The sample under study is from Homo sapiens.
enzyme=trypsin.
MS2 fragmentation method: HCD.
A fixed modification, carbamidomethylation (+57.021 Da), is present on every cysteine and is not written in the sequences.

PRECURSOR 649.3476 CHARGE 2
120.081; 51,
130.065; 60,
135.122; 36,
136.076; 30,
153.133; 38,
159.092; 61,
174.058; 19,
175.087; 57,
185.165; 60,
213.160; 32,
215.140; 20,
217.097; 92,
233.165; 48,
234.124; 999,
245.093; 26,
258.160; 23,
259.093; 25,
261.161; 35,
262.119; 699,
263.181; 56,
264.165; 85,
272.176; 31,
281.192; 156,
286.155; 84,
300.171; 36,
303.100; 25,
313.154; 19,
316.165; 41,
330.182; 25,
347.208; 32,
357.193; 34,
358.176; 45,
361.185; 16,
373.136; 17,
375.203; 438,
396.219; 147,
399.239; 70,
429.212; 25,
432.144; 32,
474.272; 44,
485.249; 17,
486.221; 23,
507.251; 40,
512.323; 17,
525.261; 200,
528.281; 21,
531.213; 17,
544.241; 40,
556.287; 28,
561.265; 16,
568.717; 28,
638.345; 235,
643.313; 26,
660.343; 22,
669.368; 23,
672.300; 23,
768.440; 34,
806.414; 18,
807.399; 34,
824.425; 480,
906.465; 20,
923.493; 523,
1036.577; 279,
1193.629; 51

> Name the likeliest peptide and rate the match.
NFIVWLEDQK(+6) - high, 99%

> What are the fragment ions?
120.081 imm(F); 135.122 y1-H2O+; 153.133 y1+; 159.092 imm(W); 185.165 internal-IV-CO; 213.160 internal-IV; 233.165 internal-FI-CO; 234.124 a2+; 245.093 b2-NH3+; 258.160 internal-VW-CO; 261.161 internal-FI; 262.119 b2+; 263.181 y2-H2O+; 264.165 y2-NH3+; 272.176 internal-WL-CO; 281.192 y2+; 286.155 internal-VW; 300.171 internal-WL; 347.208 a3+; 357.193 b3-H2O+; 358.176 b3-NH3+; 373.136 internal-EDQ; 375.203 b3+; 396.219 y3+; 399.239 internal-IVW; 429.212 internal-WLE; 474.272 b4+; 486.221 internal-LEDQ; 507.251 y4-H2O+; 512.323 internal-IVWL; 525.261 y4+; 528.281 internal-VWLE; 544.241 internal-WLED; 638.345 y5+; 806.414 y6-H2O+; 807.399 y6-NH3+; 824.425 y6+; 906.465 y7-NH3+; 923.493 y7+; 1036.577 y8+

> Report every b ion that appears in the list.
b2, b3 and b4.